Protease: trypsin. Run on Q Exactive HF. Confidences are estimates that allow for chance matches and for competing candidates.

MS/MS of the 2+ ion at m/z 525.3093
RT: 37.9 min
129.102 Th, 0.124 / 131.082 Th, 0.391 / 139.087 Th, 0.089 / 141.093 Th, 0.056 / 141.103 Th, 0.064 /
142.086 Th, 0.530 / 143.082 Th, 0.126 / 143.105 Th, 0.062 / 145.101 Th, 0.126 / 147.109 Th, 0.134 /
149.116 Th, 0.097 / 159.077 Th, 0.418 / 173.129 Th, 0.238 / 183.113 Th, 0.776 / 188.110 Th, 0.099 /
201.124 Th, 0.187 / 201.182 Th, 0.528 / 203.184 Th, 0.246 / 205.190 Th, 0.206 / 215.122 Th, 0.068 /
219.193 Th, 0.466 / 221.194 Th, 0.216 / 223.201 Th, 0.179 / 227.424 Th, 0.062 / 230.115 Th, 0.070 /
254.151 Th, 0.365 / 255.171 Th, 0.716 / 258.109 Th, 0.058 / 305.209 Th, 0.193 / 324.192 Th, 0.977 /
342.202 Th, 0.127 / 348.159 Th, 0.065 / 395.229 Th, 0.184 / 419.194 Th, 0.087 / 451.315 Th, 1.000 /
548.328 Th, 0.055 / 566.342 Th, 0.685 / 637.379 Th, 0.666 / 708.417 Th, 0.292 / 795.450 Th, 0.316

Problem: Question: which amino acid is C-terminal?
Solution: Lysine, symbol K.

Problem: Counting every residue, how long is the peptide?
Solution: Residues: 7.

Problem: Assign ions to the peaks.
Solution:
451.315,y1+ +K[iTRAQ8plex]
566.342,y2+ +D
637.379,y3+ +A
708.417,y4+ +A
795.450,y5+ +S
142.086,b1+ +[Acetyl]-V
255.171,b2+ +L
342.202,b3+ +S
548.328,y2-H2O+
324.192,b3-H2O+
395.229,b4-H2O+
131.082,int SA-CO
143.082,int AA
159.077,int SA
173.129,int LS-CO
183.113,int LS-H2O
201.124,int LS
230.115,int SAA
258.109,int AAD

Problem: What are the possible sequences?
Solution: [Acetyl]-VLSAADK[iTRAQ8plex]
Probability correct: 99%

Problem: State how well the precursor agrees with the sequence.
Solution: Compared with the calculated m/z (525.3108), the error amounts to -2.9 ppm.

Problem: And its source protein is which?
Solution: Hemoglobin subunit alpha-1 (HBA1, P0CH25), residues 2 to 8 (not unique: other genes encoding it, 4).